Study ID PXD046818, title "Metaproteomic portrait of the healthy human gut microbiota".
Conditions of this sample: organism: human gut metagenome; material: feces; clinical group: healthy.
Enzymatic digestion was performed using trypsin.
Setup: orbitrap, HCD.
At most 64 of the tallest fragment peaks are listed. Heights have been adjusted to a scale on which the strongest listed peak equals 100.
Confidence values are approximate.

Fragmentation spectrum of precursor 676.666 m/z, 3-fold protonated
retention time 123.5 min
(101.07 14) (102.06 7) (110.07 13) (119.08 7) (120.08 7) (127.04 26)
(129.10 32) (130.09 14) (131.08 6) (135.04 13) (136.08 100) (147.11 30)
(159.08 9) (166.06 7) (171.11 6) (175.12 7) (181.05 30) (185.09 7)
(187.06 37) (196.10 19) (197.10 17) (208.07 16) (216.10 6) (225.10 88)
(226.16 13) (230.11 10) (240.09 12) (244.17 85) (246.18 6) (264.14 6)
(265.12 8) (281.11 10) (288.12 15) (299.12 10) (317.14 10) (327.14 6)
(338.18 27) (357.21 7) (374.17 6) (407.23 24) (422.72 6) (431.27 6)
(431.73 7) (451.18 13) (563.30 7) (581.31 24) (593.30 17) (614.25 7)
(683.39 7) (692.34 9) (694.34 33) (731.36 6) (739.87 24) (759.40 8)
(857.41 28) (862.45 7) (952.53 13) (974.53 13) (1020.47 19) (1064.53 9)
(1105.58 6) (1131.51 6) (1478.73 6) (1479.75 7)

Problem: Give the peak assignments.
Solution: 147.11 y1 +K | 244.17 y2 +P | 407.23 y3 +Y | 593.30 y5 +GE | 694.34 y6 +T | 857.41 y7 +Y | 1020.47 y8 +Y | 225.10 b2 +SH | 338.18 b3 +L | 581.31 b5 +KD | 129.10 y1-H2O | 130.09 y1-NH3 | 226.16 y2-H2O | 1131.51 y9-NH3 | 563.30 b5-H2O | 862.45 b8-H2O | 431.73 b8-H2O++ | 197.10 a2 | 131.08 internal TG-CO | 159.08 internal TG | 230.11 internal TQ | 265.12 internal YT | 288.12 internal TGE | 327.14 internal YY | 357.21 internal LKD | 451.18 internal YTGE | 101.07 immonium Q | 102.06 immonium E | 110.07 immonium H | 136.08 immonium Y

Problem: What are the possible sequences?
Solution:
  SHLKDPTTQYYTGEYPK (confidence 99%)